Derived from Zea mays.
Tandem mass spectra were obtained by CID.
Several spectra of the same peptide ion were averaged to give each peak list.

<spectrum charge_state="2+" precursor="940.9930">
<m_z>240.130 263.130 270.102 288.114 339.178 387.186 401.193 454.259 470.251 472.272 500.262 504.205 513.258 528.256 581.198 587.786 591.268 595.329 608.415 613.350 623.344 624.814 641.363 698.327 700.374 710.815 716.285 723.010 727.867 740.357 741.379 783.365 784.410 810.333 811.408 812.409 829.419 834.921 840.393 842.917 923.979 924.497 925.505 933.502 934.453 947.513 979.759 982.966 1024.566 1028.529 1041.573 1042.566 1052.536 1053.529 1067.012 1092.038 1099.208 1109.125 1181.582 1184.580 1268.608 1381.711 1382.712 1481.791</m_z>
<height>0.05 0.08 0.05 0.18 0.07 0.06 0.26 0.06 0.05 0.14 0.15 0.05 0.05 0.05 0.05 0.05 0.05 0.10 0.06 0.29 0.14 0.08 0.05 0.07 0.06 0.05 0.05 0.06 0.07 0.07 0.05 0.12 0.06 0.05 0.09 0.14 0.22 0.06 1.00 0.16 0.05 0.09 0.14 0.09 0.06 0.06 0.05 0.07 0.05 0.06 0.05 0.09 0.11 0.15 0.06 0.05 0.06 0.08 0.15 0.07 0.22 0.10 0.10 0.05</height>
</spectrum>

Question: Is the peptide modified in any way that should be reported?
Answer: Reportable modification: yes; carbamidomethylation on C12.

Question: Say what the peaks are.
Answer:
y5 623.344
y6 783.365
y7 840.393
y9 1052.536
y10 1181.582
y11 1268.608
y12 1381.711
b3 288.114
b4 401.193
b5 500.262
b6 613.350
b7 700.374
b8 829.419
b10 1041.573
b3-H2O 270.102
b6-H2O 595.329
b8-H2O 811.408
b9-H2O 924.497
a5 472.272
y12 isotope 1382.712

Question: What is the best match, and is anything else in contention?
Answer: ESAIVLSELVGC[Carbamidomethyl]STFLR
Match probability: 99%

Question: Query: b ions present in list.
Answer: b3, b4, b5, b6, b7, b8 and b10.

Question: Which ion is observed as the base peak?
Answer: At m/z 840.393: y7, corresponding to the last 7 residues (GCSTFLR), charge 1+.

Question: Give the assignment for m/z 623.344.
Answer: m/z 623.344 is labelled y5, which refers to the last 5 residues (STFLR), charge 1+.